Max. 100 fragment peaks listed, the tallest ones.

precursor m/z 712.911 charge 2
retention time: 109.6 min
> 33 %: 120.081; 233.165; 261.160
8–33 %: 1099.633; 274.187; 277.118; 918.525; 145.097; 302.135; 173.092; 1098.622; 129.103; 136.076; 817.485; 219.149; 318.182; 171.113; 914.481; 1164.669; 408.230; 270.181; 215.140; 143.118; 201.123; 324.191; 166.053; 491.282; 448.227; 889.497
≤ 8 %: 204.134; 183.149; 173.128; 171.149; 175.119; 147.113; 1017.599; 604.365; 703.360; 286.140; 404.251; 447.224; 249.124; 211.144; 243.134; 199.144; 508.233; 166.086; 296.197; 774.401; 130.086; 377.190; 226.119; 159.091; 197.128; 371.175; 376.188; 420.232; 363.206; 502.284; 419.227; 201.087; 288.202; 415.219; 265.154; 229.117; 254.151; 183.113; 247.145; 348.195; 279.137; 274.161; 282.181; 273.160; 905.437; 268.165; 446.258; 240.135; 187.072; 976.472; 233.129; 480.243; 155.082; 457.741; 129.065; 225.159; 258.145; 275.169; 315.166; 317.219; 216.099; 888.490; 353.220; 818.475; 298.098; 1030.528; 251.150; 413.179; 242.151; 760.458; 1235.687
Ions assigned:
  147.11 y1 +K
  204.13 y2 +G
  317.22 y3 +L
  404.25 y4 +S
  491.28 y5 +S
  604.37 y6 +L
  760.46 y8 +GV
  817.49 y9 +G
  918.53 y10 +T
  1017.60 y11 +V
  1164.67 y12 +F
  261.16 b2 +FI
  408.23 b3 +F
  129.10 y1-H2O
  130.09 y1-NH3
  233.17 a2
  216.10 TGG internal
  240.14 VTG-H2O internal
  258.15 VTG internal
  270.18 GVL internal
  315.17 VTGG internal
  348.20 FVT internal
  120.08 imm F
Sequence: FIFVTGGVLSSLGK, very high
Mods: none
Matched intensity: 39%
Bond coverage: 11 of 13
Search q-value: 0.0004
Measured neutral mass: 1423.807 Da

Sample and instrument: Proteolysis was carried out with trypsin. The instrument was Q Exactive, and the fragmentation method was HCD.